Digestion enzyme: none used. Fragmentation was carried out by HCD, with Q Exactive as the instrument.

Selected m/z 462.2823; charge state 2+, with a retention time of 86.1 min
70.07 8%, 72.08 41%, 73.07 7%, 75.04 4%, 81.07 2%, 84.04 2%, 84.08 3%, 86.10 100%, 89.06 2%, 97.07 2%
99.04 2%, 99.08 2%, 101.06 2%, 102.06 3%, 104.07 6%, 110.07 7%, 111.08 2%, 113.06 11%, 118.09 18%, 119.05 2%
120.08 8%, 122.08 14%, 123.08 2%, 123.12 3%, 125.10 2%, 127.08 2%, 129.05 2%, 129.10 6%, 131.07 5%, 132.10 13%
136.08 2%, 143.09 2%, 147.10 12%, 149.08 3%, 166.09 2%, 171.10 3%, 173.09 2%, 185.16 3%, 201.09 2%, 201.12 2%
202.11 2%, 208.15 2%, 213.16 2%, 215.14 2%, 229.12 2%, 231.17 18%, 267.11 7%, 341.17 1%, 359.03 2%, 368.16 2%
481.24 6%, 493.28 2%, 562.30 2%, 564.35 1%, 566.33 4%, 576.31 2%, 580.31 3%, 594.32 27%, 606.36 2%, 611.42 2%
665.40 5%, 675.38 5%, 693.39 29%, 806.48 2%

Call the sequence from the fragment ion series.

A precursor at m/z 462.2823 with charge 2+ means a neutral mass of 922.550 Da.

b series (read from the N-terminus; start 1.007, a proton):
b2 267.11: +266.10 = a mass that would fit E + H
b3 368.16: +101.05 = T
b4 481.24: +113.08 = L/I
b5 594.32: +113.08 = L/I
b6 693.39: +99.07 = V
b7 806.48: +113.09 = L/I
Between the last b ion and the whole peptide (MH+ - H2O): 99.07 = V

Together the steps give (266.10 Da)TLLVLV, with each open stretch written as its mass. Mass does not tell L from I, so L stands for either.

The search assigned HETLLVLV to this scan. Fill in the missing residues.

HE accounts for the 266.10 gap (calc. 266.102).
Total: 922.549 Da calculated, 922.550 Da from the precursor.

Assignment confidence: confident
Marked peaks: 72.08 -> V immonium, 84.04 -> E-H2O immonium, 86.10 -> L/I immonium, 102.06 -> E immonium, 110.07 -> H immonium, 118.09 -> y1, 213.16 -> y2-H2O, 215.14 -> int(TL), 231.17 -> y2, 267.11 -> b2, 368.16 -> b3, 481.24 -> b4, 566.33 -> a5, 576.31 -> b5-H2O, 594.32 -> b5, 665.40 -> a6, 675.38 -> b6-H2O, 693.39 -> b6, 806.48 -> b7